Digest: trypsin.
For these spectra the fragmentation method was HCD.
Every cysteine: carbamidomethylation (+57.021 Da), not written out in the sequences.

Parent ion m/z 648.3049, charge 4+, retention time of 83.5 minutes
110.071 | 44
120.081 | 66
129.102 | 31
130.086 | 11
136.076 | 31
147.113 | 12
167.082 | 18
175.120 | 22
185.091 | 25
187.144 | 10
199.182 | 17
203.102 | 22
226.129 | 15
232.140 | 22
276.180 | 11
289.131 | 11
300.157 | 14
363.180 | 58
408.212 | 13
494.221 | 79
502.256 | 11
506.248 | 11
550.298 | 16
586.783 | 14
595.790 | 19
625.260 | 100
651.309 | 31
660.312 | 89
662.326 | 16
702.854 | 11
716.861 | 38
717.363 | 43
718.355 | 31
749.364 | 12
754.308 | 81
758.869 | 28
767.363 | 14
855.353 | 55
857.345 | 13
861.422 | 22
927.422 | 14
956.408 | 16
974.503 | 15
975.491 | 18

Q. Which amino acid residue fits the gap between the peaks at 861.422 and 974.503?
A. The two peaks differ by 113.081; this matches leucine or isoleucine (L/I), residue mass 113.084.

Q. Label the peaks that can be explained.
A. y1 at 175.120, y2 at 232.140, y3 at 363.180, y4 at 494.221, y5 at 625.260, y6 at 754.308, y7 at 855.353, y8 at 956.408, b3 at 300.157, b5 at 550.298, b8 at 861.422, b9 at 974.503, b11²⁺ at 595.790, b12²⁺ at 660.312, b13²⁺ at 716.861, b11-H2O²⁺ at 586.783, b12-H2O²⁺ at 651.309, int TT-H2O at 185.091, int TT at 203.102, H immonium at 110.071, b13²⁺ M+1 at 717.363

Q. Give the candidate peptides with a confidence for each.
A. EGLLHSSHISEELTTTTEMMMGR, 0.99

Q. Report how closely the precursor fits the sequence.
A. Theory gives m/z 648.3041; the error is then +1.2 ppm.

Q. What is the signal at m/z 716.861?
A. You are looking at b13²⁺ at m/z 716.861, which corresponds to the first 13 residues (EGLLHSSHISEEL), charge 2+.